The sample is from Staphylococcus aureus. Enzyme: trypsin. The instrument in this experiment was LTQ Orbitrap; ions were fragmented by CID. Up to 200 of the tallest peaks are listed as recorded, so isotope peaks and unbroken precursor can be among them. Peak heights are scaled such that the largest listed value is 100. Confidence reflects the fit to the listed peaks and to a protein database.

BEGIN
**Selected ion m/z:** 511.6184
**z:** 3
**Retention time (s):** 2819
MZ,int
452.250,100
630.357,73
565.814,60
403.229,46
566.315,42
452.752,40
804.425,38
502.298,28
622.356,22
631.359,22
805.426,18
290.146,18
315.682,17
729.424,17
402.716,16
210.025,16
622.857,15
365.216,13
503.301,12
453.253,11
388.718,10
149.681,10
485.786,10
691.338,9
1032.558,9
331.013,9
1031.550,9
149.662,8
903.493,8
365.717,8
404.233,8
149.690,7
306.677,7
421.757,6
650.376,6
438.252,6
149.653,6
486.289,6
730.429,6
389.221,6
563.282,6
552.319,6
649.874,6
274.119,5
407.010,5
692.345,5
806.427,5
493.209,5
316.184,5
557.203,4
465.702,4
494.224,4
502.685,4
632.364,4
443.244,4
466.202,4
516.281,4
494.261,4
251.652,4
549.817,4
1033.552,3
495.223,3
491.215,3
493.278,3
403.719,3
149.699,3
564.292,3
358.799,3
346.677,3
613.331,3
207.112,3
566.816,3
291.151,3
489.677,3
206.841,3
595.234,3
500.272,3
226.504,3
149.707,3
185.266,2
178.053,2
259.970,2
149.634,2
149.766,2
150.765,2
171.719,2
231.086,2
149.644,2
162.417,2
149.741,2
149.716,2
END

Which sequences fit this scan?
YASLQQIVQVLDR (confident)

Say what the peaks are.
207.11 -> a2, 251.65 -> y4++, 290.15 -> y2, 291.15 -> y2 isotope, 306.68 -> y5-H2O++, 315.68 -> y5++, 316.18 -> y5++ isotope, 365.22 -> y6++, 365.72 -> y6++ isotope, 403.23 -> y3, 404.23 -> y3 isotope, 421.76 -> y7++, 485.79 -> y8++, 486.29 -> y8++ isotope, 502.30 -> y4, 503.30 -> y4 isotope, 549.82 -> y9++, 563.28 -> b5, 613.33 -> y5-NH3, 630.36 -> y5, 631.36 -> y5 isotope, 632.36 -> y5 2nd isotope, 649.87 -> y11++, 650.38 -> y11++ isotope, 691.34 -> b6, 692.35 -> b6 isotope, 729.42 -> y6, 730.43 -> y6 isotope, 804.43 -> b7, 805.43 -> b7 isotope, 806.43 -> b7 2nd isotope, 903.49 -> b8, 1031.55 -> b9, 1032.56 -> b9 isotope

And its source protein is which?
proline dehydrogenase (fadM, A0A390ZXL9), residues 136 to 148; the same sequence is also encoded elsewhere (other genes: 5).